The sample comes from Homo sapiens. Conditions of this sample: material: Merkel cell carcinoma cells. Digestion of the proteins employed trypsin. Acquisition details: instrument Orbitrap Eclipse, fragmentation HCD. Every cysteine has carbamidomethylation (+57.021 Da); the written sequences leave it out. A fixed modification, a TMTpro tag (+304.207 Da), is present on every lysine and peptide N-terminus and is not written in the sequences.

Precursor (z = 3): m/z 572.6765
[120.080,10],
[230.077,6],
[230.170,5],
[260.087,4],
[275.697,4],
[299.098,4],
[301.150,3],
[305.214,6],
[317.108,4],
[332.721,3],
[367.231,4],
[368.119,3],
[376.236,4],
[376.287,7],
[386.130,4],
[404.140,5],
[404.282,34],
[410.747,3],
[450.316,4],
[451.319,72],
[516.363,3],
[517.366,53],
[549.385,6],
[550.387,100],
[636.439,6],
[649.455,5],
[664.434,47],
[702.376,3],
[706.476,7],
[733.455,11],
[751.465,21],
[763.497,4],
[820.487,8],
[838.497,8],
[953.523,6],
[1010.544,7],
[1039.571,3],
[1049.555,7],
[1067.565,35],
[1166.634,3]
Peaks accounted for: y1 +K 451.319 | y2 +V 550.387 | y2^2+ 275.697 | y3 +V 649.455 | y4 +G 706.476 | y5 +G 763.497 | b1 +V 404.282 | b2 +L 517.366 | b3 +F 664.434 | b4 +S 751.465 | b5 +S 838.497 | b6 +N(deam) 953.523 | b7 +G 1010.544 | b8 +G 1067.565 | b9 +V 1166.634 | b4-H2O 733.455 | b5-H2O 820.487 | b8-H2O 1049.555 | a1 376.287 | a3 636.439 | a8 1039.571 | int. N(deam)GG 230.077 | int. SN(deam)G 260.087 | int. SN(deam)GG 317.108 | F immonium 120.080 | whole tag 305.214
Rank 1: VLFSSN(deam)GGVVK
Confidence: almost certain, 99%
Elemental formula: C66[13C]14H132N14[15N]4O22
Calculated monoisotopic mass: 1715.0115 Da
Mass error: -2.2 ppm
Share of listed intensity explained: 90%
Bonds covered: 10 of 10
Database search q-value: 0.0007
Protein: Polypyrimidine tract-binding protein 1 (PTBP1, P26599)
Measured neutral mass: 1715.008 Da
Order not shown by the fragments: none